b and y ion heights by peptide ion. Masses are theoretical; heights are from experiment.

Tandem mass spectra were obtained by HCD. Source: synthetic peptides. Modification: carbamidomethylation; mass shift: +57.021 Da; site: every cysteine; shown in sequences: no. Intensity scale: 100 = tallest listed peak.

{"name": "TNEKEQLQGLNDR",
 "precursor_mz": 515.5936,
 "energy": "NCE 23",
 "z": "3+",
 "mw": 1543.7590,
 "mz_values": [175.12, 259.14, 287.65, 290.15, 351.68, 365.67, 404.19, 408.22, 422.21, 472.25, 473.24, 486.24, 517.27, 536.77, 571.30, 574.29, 600.82, 602.28, 702.35, 722.36, 730.34, 815.44, 843.42, 971.48, 1028.50],
 "intensity_values": [3, 1, 2, 2, 14, 7, 16, 36, 19, 6, 6, 26, 10, 2, 1, 100, 1, 3, 41, 4, 19, 6, 12, 1, 1],
 "ion": ["y1", "y4++", "y5++", "y2", "y6++", "b6++", "y3", "y7++", "b7++", "y8++", "b4", "b8++", "y4", "y9++", "b10++", "y5", "y10++", "b5", "y6", "y12++", "b6", "y7", "b7", "b8", "b9"]}

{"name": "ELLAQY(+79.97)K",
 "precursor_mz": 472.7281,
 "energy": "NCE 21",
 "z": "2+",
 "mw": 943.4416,
 "mz_values": [147.11, 243.13, 295.12, 351.66, 356.22, 390.14, 408.21, 427.26, 518.20, 589.24, 702.32, 815.41],
 "intensity_values": [2, 27, 2, 53, 6, 18, 3, 1, 46, 100, 57, 1],
 "ion": ["y1", "b2", "y4++", "y5++", "b3", "y2", "y6++", "b4", "y3", "y4", "y5", "y6"]}

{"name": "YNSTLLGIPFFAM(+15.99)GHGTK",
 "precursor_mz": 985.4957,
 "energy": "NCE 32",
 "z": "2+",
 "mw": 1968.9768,
 "mz_values": [147.11, 278.11, 305.18, 365.15, 442.24, 466.19, 499.26, 554.77, 579.28, 646.30, 692.36, 717.33, 749.38, 864.40, 1011.47, 1108.52, 1221.61, 1278.63, 1391.71, 1504.80],
 "intensity_values": [1, 22, 5, 6, 8, 3, 11, 4, 5, 6, 1, 8, 5, 7, 2, 100, 8, 33, 17, 4],
 "ion": ["y1", "b2", "y3", "b3", "y4", "b4", "y5", "y10++", "b5", "y6", "b6", "y7", "b7", "y8", "y9", "y10", "y11", "y12", "y13", "y14"]}

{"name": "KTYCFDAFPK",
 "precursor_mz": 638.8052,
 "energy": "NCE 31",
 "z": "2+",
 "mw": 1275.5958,
 "mz_values": [147.11, 230.15, 244.17, 391.23, 393.21, 462.27, 553.24, 577.30, 700.31, 724.37, 815.34, 884.40, 886.38, 1033.44, 1047.46, 1130.50, 1148.51],
 "intensity_values": [15, 6, 100, 12, 2, 19, 2, 5, 4, 11, 15, 17, 16, 33, 33, 5, 35],
 "ion": ["y1", "b2", "y2", "y3", "b3", "y4", "b4", "y5", "b5", "y6", "b6", "y7", "b7", "b8", "y8", "b9", "y9"]}

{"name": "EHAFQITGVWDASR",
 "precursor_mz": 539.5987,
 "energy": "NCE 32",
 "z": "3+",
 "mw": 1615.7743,
 "mz_values": [175.12, 262.15, 267.11, 307.14, 317.65, 333.19, 338.15, 363.68, 367.19, 414.21, 442.72, 446.22, 448.22, 485.21, 613.27, 634.29, 726.36, 733.36, 790.38, 827.40, 884.43, 891.43, 983.49, 1004.52],
 "intensity_values": [15, 7, 11, 7, 8, 37, 11, 1, 2, 4, 2, 2, 44, 9, 48, 100, 18, 12, 57, 3, 16, 30, 7, 2],
 "ion": ["y1", "y2", "b2", "b5++", "y5++", "y3", "b3", "b6++", "y6++", "b7++", "b8++", "y8++", "y4", "b4", "b5", "y5", "b6", "y6", "y7", "b7", "b8", "y8", "b9", "y9"]}

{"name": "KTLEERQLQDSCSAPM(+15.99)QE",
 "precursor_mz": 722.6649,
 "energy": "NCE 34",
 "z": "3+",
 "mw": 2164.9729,
 "mz_values": [148.06, 230.15, 276.12, 343.23, 423.15, 472.28, 499.79, 520.21, 563.81, 601.32, 621.33, 664.84, 744.86, 757.42, 788.38, 823.89, 872.42, 885.48, 945.94, 1126.62, 1241.65, 1328.68],
 "intensity_values": [28, 8, 39, 4, 24, 6, 8, 100, 17, 3, 44, 26, 21, 6, 36, 75, 10, 6, 8, 11, 10, 4],
 "ion": ["y1", "b2", "y2", "b3", "y3", "b4", "b8++", "y4", "b9++", "b5", "b10++", "b11++", "b12++", "b6", "b13++", "b14++", "b15++", "b7", "b16++", "b9", "b10", "b11"]}

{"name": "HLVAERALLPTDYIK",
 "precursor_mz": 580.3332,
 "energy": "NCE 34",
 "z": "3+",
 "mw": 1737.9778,
 "mz_values": [147.11, 251.15, 260.20, 350.22, 353.70, 368.70, 389.22, 421.26, 423.26, 445.76, 502.31, 538.29, 595.35, 601.36, 639.33, 658.87, 659.87, 695.39, 706.40, 736.39, 740.40, 744.92, 777.44, 801.47, 849.47, 890.52, 962.56, 1003.60, 1033.59, 1316.73, 1479.80],
 "intensity_values": [100, 100, 31, 14, 8, 4, 4, 7, 19, 8, 36, 4, 4, 7, 22, 94, 26, 7, 29, 49, 15, 61, 58, 40, 62, 15, 20, 24, 7, 14, 5],
 "ion": ["y1", "b2", "y2", "b3", "b6++", "y6++", "b7++", "b4", "y3", "b8++", "b9++", "y4", "y10++", "b11++", "y5", "b12++", "y11++", "y12++", "b6", "y6", "b13++", "y13++", "b7", "y14++", "y7", "b8", "y8", "b9", "y9", "b12", "b13"]}

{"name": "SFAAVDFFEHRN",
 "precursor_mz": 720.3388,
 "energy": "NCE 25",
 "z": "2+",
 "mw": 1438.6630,
 "mz_values": [235.11, 289.16, 306.14, 377.18, 426.22, 476.25, 532.25, 555.26, 567.77, 591.28, 603.29, 654.31, 702.33, 849.40, 964.43, 1063.50, 1134.53, 1205.57],
 "intensity_values": [50, 25, 75, 75, 25, 25, 25, 25, 50, 12, 88, 38, 38, 38, 100, 50, 25, 25],
 "ion": ["b2", "y2", "b3", "b4", "y3", "b5", "y8++", "y4", "y9++", "b6", "y10++", "b11++", "y5", "y6", "y7", "y8", "y9", "y10"]}

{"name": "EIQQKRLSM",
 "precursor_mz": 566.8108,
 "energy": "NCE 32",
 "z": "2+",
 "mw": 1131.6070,
 "mz_values": [150.06, 237.09, 243.13, 350.17, 371.19, 392.23, 445.75, 492.29, 502.29, 506.28, 634.37, 762.43, 783.45, 890.49, 983.56],
 "intensity_values": [59, 17, 13, 3, 4, 6, 22, 36, 27, 37, 50, 74, 4, 100, 4],
 "ion": ["y1", "y2", "b2", "y3", "b3", "b6++", "y7++", "b8++", "y8++", "y4", "y5", "y6", "b6", "y7", "b8"]}